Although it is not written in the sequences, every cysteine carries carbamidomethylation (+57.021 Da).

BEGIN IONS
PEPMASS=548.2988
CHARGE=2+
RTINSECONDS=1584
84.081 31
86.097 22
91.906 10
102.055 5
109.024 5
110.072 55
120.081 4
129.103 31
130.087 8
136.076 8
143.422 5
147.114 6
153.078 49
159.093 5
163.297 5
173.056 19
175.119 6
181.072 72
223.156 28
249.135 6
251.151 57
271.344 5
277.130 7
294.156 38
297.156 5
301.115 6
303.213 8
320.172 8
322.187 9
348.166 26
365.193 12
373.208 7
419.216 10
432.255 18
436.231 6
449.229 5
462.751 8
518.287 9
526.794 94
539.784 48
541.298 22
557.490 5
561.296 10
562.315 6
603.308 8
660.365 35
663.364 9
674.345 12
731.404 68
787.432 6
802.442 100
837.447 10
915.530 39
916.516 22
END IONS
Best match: [Carbamyl]-HLAAVEERK
Probability correct: 99%
Mods: carbamylation on the N-terminus
Elemental formula: C46H78N16O15
Share of listed intensity explained: 59%
Bonds covered: 8 of 8
Measured neutral mass: 1094.583 Da
Matched peaks: 147.114 (y1); 303.213 (y2); 432.255 (y3); 561.296 (y4); 660.365 (y5); 731.404 (y6); 802.442 (y7); 915.530 (y8); 181.072 (b1); 294.156 (b2); 365.193 (b3); 436.231 (b4); 129.103 (y1-H2O); 130.087 (y1-NH3); 153.078 (a1); 539.784 (prec-NH3++); 84.081 (imm(K-NH3)); 86.097 (imm(L/I)); 102.055 (imm(E)); 110.072 (imm(H))

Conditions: Taxon: Homo sapiens. The sample: strain: U2OS; treatment: hydroxyurea; time: 2 h; extract: His10-SUMO-2 conjugate purification (denaturing). Peptides were generated by digestion with trypsin. Fragmentation by HCD.